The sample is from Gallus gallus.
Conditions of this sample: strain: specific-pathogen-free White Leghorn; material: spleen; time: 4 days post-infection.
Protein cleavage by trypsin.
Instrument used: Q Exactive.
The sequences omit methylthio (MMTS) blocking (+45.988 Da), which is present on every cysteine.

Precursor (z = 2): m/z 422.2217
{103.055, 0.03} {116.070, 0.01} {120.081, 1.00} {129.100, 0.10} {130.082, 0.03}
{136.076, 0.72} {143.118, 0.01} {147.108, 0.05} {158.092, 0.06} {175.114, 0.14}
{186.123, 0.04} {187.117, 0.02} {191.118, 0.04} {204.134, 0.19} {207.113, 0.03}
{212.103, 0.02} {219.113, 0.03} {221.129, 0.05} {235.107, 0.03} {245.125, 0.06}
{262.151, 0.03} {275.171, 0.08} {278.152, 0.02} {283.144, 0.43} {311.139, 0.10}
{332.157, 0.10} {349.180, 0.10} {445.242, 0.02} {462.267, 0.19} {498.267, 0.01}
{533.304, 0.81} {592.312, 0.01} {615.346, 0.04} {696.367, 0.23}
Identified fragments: 262.15 (y2 +SR), 349.18 (y3 +S), 462.27 (y4 +L), 533.30 (y5 +A), 696.37 (y6 +Y), 311.14 (b2 +FY), 158.09 (y1-NH3), 245.13 (y2-NH3), 332.16 (y3-NH3), 445.24 (y4-NH3), 283.14 (a2), 207.11 (int. YA-CO), 235.11 (int. YA), 120.08 (Imm-F), 136.08 (Imm-Y)
Putative peptide: FYALSSR 98%
Modifications: none; Formula: C39H58N10O11; Calculated mass: 842.4287 Da; Explained intensity: 81%; Bond coverage: 5 of 6; Precursor neutral mass: 842.429 Da